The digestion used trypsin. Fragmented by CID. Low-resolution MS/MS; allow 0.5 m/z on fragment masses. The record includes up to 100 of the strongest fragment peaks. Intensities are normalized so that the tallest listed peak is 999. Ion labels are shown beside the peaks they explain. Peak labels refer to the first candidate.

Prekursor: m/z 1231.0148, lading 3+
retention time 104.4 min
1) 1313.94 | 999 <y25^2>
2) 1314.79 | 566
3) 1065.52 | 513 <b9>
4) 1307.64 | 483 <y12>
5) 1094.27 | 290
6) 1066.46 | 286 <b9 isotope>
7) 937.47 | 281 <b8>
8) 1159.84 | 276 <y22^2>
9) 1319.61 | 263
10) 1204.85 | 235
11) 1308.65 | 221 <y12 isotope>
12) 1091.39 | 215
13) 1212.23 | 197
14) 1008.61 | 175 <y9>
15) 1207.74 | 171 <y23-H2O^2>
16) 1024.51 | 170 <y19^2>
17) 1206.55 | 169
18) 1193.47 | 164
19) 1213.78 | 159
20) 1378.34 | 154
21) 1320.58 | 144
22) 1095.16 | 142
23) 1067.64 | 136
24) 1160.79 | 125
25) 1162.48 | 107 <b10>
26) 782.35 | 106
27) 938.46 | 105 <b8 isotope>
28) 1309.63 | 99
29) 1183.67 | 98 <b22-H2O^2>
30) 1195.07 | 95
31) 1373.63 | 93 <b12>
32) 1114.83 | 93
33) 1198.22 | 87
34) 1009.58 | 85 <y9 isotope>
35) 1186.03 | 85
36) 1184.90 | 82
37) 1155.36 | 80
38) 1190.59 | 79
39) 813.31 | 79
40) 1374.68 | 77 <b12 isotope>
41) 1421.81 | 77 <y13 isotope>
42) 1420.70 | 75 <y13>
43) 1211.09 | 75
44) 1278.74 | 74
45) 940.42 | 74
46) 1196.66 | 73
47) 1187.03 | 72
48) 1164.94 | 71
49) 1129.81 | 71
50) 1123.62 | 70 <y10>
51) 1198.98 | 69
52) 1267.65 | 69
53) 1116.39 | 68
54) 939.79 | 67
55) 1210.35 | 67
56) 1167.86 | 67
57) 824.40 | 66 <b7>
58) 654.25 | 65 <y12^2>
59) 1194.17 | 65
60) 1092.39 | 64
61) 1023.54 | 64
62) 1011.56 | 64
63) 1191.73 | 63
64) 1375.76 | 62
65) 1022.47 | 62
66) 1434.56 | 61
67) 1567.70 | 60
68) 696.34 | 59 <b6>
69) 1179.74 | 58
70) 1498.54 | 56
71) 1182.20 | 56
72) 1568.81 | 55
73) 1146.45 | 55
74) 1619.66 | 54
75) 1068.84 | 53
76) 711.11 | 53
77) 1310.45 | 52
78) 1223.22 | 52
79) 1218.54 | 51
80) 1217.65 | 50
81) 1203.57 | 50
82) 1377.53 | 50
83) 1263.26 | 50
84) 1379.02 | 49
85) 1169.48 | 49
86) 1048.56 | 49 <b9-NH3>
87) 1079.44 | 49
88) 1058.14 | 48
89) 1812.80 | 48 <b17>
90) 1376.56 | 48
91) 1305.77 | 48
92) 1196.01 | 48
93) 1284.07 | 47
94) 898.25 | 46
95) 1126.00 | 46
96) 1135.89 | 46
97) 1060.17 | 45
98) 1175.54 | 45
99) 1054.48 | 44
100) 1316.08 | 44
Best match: [Carbamidomethyl]-LLPMAIQIQPPNPSSPAPTLFLPSDPPLAWLLAK
Confidence: less likely
Next best: LLPM[Carbamidomethyl]AIQIQPPNPSSPAPTLFLPSDPPLAWLLAK - less likely
The site of the modification is ambiguous.